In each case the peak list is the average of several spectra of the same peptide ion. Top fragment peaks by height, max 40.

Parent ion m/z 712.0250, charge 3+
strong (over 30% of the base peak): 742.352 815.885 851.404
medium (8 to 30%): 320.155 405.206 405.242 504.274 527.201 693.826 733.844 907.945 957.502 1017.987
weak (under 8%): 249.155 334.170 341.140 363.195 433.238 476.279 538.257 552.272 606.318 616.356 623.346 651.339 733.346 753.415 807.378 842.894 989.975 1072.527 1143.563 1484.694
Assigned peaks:
mz,ion
616.356,y5
753.415,y6
957.502,y8
1072.527,y9
1143.563,y10
693.826,y12++
742.352,y13++
815.885,y14++
851.404,y15++
907.945,y16++
1017.987,y18++
320.155,b3
433.238,b4
504.274,b5
651.339,b6
733.346,y13-H2O++
733.844,y13-NH3++
807.378,y14-NH3++
842.894,y15-NH3++
405.242,a4
476.279,a5
623.346,a6
334.170,internal-GYI
341.140,internal-PNE
405.206,internal-GYIA
527.201,internal-PNEAD
Match: VGYIAFPNEADGFHDQLLK, 99%
Modifications: none; Monoisotopic mass: 2133.0531 Da; Backbone bonds with an ion: 11 of 18; Order not fixed by the main ion series: G2-Y3, N8-E9, G12-F13, D15-K19

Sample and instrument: organism=Zea mays. These are CID spectra.